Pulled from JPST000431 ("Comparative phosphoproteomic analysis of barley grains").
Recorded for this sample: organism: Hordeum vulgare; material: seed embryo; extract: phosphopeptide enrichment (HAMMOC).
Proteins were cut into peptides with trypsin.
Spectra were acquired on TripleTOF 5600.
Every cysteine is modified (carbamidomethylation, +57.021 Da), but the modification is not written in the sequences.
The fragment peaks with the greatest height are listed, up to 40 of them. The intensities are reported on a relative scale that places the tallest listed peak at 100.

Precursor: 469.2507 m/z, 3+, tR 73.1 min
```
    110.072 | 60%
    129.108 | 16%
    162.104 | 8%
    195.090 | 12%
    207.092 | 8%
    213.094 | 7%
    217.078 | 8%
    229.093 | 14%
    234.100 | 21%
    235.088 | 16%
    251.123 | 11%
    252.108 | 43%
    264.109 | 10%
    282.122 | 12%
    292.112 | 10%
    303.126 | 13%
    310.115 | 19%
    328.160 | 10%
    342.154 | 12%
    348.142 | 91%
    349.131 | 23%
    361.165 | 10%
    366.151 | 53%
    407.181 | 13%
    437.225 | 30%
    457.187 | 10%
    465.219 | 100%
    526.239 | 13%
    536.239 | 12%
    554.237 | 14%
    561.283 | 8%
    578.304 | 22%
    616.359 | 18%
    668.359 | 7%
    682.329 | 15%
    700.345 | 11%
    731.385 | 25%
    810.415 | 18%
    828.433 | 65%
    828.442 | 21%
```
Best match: HNNVIPN(+0.98)GHFKK - highly likely, 95%
Modified residues: deamidation on N7 | Chemical formula: C63H96N20O17 | Precursor error: +2.9 ppm | Intensity explained: 70% | Bond coverage: 6 of 11 | Neutral mass: 1404.730 Da | Stretches of unproven order: H1-N2, G8-K12
Interpreted peaks: 110.072: imm. H; 229.093: int(NN); 234.100: b2-H2O; 252.108: b2; 310.115: int(N(+0.98)GH); 328.160: int(NNV); 342.154: int(GHF); 348.142: b3-H2O; 366.151: b3; 437.225: a4; 465.219: b4; 554.237: int(PN(+0.98)GHF); 561.283: b5-NH3; 578.304: b5; 616.359: y5; 682.329: int(PN(+0.98)GHFK); 731.385: y6; 828.433: y7